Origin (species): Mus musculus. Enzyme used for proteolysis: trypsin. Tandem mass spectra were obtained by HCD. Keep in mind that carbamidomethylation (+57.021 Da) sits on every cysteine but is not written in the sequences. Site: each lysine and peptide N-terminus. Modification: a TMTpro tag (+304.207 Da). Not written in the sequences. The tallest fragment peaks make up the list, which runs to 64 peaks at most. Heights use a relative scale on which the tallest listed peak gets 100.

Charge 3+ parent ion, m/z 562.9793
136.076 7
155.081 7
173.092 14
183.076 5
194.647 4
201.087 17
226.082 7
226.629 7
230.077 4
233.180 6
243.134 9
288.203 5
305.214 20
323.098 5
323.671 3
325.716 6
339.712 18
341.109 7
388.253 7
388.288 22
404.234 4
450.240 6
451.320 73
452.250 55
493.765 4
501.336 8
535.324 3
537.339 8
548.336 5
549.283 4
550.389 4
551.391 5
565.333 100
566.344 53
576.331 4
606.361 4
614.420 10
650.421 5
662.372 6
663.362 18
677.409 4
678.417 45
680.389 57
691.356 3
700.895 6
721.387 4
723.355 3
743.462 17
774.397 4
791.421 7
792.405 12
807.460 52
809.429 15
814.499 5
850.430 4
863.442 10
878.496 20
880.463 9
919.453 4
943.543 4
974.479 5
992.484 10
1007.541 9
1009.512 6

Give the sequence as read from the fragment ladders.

With m/z 562.9793 and charge 3+, the precursor has a neutral mass of 1685.916 Da.

In the y series, reading runs from the C-terminus and begins at water plus a proton (19.018):
y1 451.320: +432.302 = K(+304.21)
y2 566.344: +115.024 = D
y3 680.389: +114.045 = N
y4 809.429: +129.040 = E
y5 880.463: +71.034 = A
y6 1009.512: +129.049 = E
The last y ion falls 677.41 short of MH+, which corresponds to a gap that this step does not resolve

We read the b series from the N-terminus, starting from a proton (1.007):
b1 452.250: +451.243 = M(+15.99) with the terminal +304.21
b2 565.333: +113.083 = L/I
b3 678.417: +113.084 = L/I
b4 807.460: +129.043 = E
b5 878.496: +71.036 = A
b6 1007.541: +129.045 = E
Last b ion to MH+ minus water: 661.37 = a gap that this step does not resolve

The assignment is M[Oxidation]LLEAENDK, and calculation gives its mass as 1685.916 Da. The mass differences alone cannot distinguish L from I.

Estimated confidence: firm
Assignments:
| m/z | ion |
|---|---|
| 173.09 | EA-CO internal |
| 183.08 | EA-H2O internal |
| 201.09 | EA internal |
| 230.08 | ND internal |
| 243.13 | LE internal |
| 305.21 | tag ion |
| 451.32 | y1 |
| 452.25 | b1 |
| 501.34 | b2-CH4SO |
| 537.34 | a2 |
| 548.34 | y2-H2O |
| 565.33 | b2 |
| 566.34 | y2 |
| 614.42 | b3-CH4SO |
| 650.42 | a3 |
| 662.37 | y3-H2O |
| 663.36 | y3-NH3 |
| 678.42 | b3 |
| 680.39 | y3 |
| 743.46 | b4-CH4SO |
| 791.42 | y4-H2O |
| 792.41 | y4-NH3 |
| 807.46 | b4 |
| 809.43 | y4 |
| 814.50 | b5-CH4SO |
| 863.44 | y5-NH3 |
| 878.50 | b5 |
| 880.46 | y5 |
| 943.54 | b6-CH4SO |
| 992.48 | y6-NH3 |
| 1007.54 | b6 |
| 1009.51 | y6 |